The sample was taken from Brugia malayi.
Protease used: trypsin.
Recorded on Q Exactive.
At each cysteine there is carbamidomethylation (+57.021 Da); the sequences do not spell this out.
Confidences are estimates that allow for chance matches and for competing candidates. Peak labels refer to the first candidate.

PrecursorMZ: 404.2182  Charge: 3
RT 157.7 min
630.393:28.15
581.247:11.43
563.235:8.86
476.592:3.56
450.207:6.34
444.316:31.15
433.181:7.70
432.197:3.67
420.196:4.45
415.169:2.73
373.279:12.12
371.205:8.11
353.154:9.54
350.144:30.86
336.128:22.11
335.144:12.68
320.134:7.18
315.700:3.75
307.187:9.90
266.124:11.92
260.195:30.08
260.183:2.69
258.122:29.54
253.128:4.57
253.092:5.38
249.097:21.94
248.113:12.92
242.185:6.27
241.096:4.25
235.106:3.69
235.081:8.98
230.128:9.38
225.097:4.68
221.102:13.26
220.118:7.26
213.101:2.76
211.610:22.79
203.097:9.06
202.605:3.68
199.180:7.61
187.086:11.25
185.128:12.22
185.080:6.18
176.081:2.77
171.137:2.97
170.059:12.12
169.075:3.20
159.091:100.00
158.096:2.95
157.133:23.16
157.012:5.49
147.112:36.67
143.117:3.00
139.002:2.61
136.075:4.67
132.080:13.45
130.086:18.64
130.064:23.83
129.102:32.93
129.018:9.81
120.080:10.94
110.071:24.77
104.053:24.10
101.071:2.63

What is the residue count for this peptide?
Residues: 10.

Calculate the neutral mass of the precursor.
Take the m/z, subtract 1.00728, multiply what remains by 3, and you get 1209.633 Da.

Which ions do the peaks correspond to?
147.112 y1, 260.195 y2, 373.279 y3, 444.316 y4, 630.393 y5, 315.700 y5(2+), 266.124 b2, 353.154 b3, 450.207 b4, 581.247 b5, 129.102 y1-H2O, 130.086 y1-NH3, 242.185 y2-H2O, 307.187 y5-NH3(2+), 248.113 b2-H2O, 249.097 b2-NH3, 335.144 b3-H2O, 336.128 b3-NH3, 432.197 b4-H2O, 433.181 b4-NH3, 563.235 b5-H2O, 101.071 a1, 157.133 int(AI-CO), 185.128 int(AI), 225.097 int(HS), 230.128 int(WA-CO), 258.122 int(WA), 371.205 int(WAI), 104.053 Imm-M, 110.071 Imm-H, 159.091 Imm-W

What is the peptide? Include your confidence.
QHSPMWAIIK
ID confidence: 0.99

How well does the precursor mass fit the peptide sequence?
-0.1 ppm, based on a calculated m/z of 404.2182.

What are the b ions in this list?
b2, b3, b4 and b5.

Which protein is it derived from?
Uncharacterized protein (Bm12386, A0A4E9F1V6), residues 591 to 600; it is shared, with other genes numbering 1.